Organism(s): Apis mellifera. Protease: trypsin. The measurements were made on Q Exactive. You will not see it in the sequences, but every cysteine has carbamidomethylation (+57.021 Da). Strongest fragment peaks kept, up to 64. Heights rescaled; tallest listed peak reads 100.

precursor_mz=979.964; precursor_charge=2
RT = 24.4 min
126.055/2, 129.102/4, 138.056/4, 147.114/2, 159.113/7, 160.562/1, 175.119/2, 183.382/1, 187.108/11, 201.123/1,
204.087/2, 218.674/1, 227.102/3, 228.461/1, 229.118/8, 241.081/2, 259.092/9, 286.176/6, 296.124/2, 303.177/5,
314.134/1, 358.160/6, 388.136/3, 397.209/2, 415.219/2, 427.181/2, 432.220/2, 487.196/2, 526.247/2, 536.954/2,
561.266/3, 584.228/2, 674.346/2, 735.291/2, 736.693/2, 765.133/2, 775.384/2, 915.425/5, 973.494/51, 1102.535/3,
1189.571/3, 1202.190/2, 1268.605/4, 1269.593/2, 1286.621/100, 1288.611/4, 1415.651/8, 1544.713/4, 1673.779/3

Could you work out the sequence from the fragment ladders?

With m/z 979.964 and charge 2+, the precursor has a neutral mass of 1957.913 Da.

y ions: C-terminus first, starting mass water plus a proton (19.018):
y1 175.119: +156.101 = R
y2 303.177: +128.058 = Q
y3 432.220: +129.043 = E
y4 561.266: +129.046 = E
y5 674.346: +113.080 = L/I
y ion 973.494: +299.148 = a gap, perhaps L/I + W
y ion 1102.535: +129.041 = E
y ion 1189.571: +87.036 = S
y ion 1286.621: +97.050 = P
y ion 1415.651: +129.030 = E
y ion 1544.713: +129.062 = E
Remaining mass between the last y ion and MH+: 414.21 = an unassigned stretch

Series: b; read from: N-terminus; start: a proton (1.007):
b2 187.108: +186.101 = a gap, perhaps S + V
b3 286.176: +99.068 = V
b4 415.219: +129.043 = E

From these steps alone: {186.101}VEEEPSE{299.148}LEEQR. I and L are not distinguished.

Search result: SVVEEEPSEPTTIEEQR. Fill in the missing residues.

SV weighs 186.100, for the gap of 186.101.
PTT weighs 299.148, for the gap of 299.148.
Whole peptide: calculated 1957.912 Da, measured 1957.913.

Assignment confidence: 0.99
Labelled peaks:
159.113: a2
175.119: y1
187.108: b2
201.123: VE-CO internal
227.102: EP internal
229.118: VE internal
241.081: EE-H2O internal
259.092: EE internal
286.176: b3
296.124: EPS-H2O internal
303.177: y2
314.134: EPS internal
358.160: VEE internal
388.136: EEE internal
397.209: b4-H2O
415.219: b4
432.220: y3
526.247: b5-H2O
561.266: y4
674.346: y5
973.494: y8
1102.535: y9
1189.571: y10
1268.605: y11-H2O
1269.593: y11-NH3
1286.621: y11
1415.651: y12
1544.713: y13